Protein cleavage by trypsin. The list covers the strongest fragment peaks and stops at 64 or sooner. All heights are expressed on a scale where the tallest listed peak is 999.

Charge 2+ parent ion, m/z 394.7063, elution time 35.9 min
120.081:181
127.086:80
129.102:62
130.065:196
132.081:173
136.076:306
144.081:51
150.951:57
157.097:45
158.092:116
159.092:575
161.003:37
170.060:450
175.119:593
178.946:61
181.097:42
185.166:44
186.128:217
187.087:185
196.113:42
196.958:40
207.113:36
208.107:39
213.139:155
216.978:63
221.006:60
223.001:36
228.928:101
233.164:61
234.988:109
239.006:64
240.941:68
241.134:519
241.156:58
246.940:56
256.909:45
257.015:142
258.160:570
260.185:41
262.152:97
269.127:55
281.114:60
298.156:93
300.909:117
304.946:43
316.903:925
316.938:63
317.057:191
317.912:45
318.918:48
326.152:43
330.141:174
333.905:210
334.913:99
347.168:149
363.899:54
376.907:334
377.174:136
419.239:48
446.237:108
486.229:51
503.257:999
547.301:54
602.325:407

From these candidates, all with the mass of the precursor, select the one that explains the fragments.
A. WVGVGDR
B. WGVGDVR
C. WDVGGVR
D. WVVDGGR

A, peptide WVGVGDR.

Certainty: 0.99
Annotation: y1-NH3 = 158.092, immonium W = 159.092, y1 = 175.119, a2 = 258.160, y3-NH3 = 330.141, y3 = 347.168, y4 = 446.237, y5-NH3 = 486.229, y5 = 503.257, y6 = 602.325